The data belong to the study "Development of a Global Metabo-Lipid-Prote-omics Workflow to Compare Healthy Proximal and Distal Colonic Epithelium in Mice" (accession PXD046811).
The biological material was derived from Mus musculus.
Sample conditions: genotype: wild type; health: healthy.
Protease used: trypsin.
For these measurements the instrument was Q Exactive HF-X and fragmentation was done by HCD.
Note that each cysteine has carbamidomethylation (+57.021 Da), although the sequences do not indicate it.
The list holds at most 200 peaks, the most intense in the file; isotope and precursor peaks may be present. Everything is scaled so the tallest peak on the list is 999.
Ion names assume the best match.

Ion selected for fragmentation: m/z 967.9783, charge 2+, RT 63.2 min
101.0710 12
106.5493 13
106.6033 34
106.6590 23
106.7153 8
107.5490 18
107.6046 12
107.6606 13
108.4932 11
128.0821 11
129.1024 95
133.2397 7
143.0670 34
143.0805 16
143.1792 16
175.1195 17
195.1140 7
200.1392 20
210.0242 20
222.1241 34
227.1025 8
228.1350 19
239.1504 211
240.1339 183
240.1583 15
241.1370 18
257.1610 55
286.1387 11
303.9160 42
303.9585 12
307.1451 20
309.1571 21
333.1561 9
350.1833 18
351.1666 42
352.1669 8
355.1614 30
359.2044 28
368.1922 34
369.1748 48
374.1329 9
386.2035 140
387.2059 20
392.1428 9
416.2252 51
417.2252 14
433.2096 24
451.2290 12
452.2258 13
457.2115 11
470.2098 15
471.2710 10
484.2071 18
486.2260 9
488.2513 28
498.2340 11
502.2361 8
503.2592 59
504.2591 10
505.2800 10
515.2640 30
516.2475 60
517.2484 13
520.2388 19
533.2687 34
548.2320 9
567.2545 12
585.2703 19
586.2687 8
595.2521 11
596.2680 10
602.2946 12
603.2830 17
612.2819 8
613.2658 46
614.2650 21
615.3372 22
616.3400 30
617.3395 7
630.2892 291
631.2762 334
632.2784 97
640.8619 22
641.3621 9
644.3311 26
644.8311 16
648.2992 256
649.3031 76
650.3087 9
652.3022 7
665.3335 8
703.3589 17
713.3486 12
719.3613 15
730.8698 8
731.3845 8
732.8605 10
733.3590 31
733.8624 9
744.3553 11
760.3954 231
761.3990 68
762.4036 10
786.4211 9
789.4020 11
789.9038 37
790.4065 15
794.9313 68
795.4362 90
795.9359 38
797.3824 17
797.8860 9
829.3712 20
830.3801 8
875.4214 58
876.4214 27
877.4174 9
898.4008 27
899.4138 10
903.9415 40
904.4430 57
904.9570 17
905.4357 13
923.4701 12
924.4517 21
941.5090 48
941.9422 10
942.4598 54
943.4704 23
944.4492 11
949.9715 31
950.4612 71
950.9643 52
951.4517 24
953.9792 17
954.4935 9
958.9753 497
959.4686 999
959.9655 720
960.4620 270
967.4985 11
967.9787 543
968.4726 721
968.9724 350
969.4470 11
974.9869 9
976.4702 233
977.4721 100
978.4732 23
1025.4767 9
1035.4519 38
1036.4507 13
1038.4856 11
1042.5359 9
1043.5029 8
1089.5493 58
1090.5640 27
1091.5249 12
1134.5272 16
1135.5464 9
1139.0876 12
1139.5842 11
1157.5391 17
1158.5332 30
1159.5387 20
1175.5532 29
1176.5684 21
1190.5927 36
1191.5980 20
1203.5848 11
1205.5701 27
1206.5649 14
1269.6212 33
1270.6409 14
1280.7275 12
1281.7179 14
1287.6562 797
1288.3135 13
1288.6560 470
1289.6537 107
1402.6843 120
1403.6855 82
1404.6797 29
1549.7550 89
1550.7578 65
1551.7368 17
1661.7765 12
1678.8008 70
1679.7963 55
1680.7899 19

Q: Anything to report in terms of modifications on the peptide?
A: No reportable modification.

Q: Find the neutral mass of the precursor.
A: 1933.942 Da = 2 × (m/z − 1.00728).

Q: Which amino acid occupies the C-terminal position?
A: R (arginine).

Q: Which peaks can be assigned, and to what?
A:
175.1195 y1
359.2044 y3
416.2252 y4
503.2592 y5
616.3400 y6
760.3954 y8
875.4214 y9
976.4702 y10
1089.5493 y11
1190.5927 y12
1287.6562 y13
644.3311 y13^2
1402.6843 y14
1549.7550 y15
1678.8008 y16
903.9415 y17^2
257.1610 b2
386.2035 b3
533.2687 b4
648.2992 b5
1175.5532 b10
486.2260 y5-NH3
1270.6409 y13-NH3
1661.7765 y16-NH3
239.1504 b2-H2O
240.1339 b2-NH3
368.1922 b3-H2O
369.1748 b3-NH3
515.2640 b4-H2O
516.2475 b4-NH3
630.2892 b5-H2O
631.2762 b5-NH3
829.3712 b7-NH3
942.4598 b8-NH3
1042.5359 b9-H2O
1043.5029 b9-NH3
1157.5391 b10-H2O
1158.5332 b10-NH3
101.0710 a1
505.2800 a4
958.9753 precursor-H2O^2
967.9787 precursor^2
374.1329 int. EFD-H2O
392.1428 int. EFD
520.2388 int. KEFD
241.1370 b2-NH3 13C
387.2059 b3 13C
417.2252 y4 13C
504.2591 y5 13C
517.2484 b4-NH3 13C
617.3395 y6 13C
632.2784 b5-NH3 13C
644.8311 y13^2 13C
649.3031 b5 13C
650.3087 b5 13C2
761.3990 y8 13C
762.4036 y8 13C2
830.3801 b7-NH3 13C
876.4214 y9 13C
877.4174 y9 13C2
904.4430 y17^2 13C
943.4704 b8-NH3 13C
959.4686 precursor-H2O^2 13C
959.9655 precursor-H2O^2 13C2
960.4620 precursor-H2O^2 13C3
968.4726 precursor^2 13C
968.9724 precursor^2 13C2
977.4721 y10 13C
978.4732 y10 13C2
1159.5387 b10-NH3 13C
1191.5980 y12 13C
1288.6560 y13 13C
1289.6537 y13 13C2
1403.6855 y14 13C
1404.6797 y14 13C2
1550.7578 y15 13C
1679.7963 y16 13C
1680.7899 y16 13C2

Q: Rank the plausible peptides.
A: QKEFDPTITDGSLSGPSR
Match confidence: very high

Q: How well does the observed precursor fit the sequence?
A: The m/z should be 967.9763 in theory, so the error is +2.0 ppm.